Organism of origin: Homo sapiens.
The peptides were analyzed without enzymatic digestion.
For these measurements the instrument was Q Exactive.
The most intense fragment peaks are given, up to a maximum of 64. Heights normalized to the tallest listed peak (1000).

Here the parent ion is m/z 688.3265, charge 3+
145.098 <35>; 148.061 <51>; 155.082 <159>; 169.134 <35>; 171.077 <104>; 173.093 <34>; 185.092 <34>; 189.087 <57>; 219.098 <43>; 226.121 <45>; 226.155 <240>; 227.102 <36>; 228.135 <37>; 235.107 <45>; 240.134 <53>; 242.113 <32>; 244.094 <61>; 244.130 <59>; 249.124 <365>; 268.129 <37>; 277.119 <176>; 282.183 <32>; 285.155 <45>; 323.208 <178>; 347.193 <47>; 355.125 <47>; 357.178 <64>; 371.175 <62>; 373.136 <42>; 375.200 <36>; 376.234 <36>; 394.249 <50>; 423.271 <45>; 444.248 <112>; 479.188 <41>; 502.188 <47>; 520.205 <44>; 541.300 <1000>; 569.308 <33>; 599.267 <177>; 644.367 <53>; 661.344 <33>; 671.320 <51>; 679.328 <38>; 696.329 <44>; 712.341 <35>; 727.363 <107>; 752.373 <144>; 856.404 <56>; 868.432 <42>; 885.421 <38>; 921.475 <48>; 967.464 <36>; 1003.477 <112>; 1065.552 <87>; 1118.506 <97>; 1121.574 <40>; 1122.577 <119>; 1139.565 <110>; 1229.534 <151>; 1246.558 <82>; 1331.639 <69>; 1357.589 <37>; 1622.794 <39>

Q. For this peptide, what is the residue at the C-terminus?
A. That is glutamate (E).

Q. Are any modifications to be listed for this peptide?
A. Modifications to report: none.

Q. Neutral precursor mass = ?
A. It is 2061.958 Da, since (m/z − 1.00728) × 3 gives that value.

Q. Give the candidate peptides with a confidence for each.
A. FEQDFEKPKEEDPPKAE (prob. 99%)

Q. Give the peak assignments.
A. y1 at 148.06; y2 at 219.10; y3 at 347.19; y4 at 444.25; y5 at 541.30; y10 at 1139.57; b2 at 277.12; b4 at 520.21; y15-NH3²⁺ at 885.42; a2 at 249.12; internal-PPK at 323.21; internal-EQD-H2O at 355.13; internal-EQD at 373.14; internal-PPKA at 394.25; internal-PKEED at 599.27

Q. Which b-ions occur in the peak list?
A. b2 and b4.

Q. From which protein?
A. Enamelin (ENAM, Q9NRM1), residues 220 to 236.